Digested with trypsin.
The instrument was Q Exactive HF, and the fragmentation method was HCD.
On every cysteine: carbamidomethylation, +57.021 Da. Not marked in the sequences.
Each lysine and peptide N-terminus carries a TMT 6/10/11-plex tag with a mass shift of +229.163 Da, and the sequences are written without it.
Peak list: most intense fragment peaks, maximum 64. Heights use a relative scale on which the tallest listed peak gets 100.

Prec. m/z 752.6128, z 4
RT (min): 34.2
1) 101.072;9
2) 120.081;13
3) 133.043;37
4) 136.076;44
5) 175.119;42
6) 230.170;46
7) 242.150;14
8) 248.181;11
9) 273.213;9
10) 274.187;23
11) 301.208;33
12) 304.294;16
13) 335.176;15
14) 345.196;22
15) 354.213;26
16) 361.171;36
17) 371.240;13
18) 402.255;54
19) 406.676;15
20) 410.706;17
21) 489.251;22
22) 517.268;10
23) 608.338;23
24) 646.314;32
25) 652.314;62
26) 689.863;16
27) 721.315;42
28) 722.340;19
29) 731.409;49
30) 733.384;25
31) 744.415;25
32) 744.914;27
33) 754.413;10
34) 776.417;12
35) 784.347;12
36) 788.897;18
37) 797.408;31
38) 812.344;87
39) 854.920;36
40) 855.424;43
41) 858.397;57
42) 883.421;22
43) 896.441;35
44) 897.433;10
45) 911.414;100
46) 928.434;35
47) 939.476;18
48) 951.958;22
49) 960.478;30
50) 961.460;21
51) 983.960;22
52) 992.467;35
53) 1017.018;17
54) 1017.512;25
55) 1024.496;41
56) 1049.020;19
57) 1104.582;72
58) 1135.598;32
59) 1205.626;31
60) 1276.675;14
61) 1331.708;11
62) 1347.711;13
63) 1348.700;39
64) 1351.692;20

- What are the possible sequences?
  * N[Deamidated]GSYCVLQM[Oxidation]DQSYKPDENEVR [0.99]

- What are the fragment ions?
  175.119 y1; 274.187 y2; 517.268 y4; 646.314 y5; 858.397 y7; 608.338 y8++; 689.863 y9++; 733.384 y10++; 797.408 y11++; 854.920 y12++; 928.434 y13++; 992.467 y14++; 1049.020 y15++; 345.196 b1; 489.251 b3; 652.314 b4; 812.344 b5; 911.414 b6; 1024.496 b7; 788.897 y11-NH3++; 896.441 y13-CH4SO++; 983.960 y14-NH3++; 1017.018 y15-CH4SO++; 784.347 a5; 883.421 a6; 242.150 internal LQ; 101.072 imm. Q; 133.043 imm. C(cam); 136.076 imm. Y; 230.170 intact tag; 855.424 y12++ iso1; 1017.512 y15-CH4SO++ iso1

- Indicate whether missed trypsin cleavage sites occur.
  None were missed.

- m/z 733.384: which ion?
  The m/z 733.384 peak is y10++, meaning the last 10 residues (SYKPDENEVR), charge 2+.

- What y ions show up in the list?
  y1, y2, y4, y5, y7, y8, y9, y10, y11, y12, y13, y14 and y15.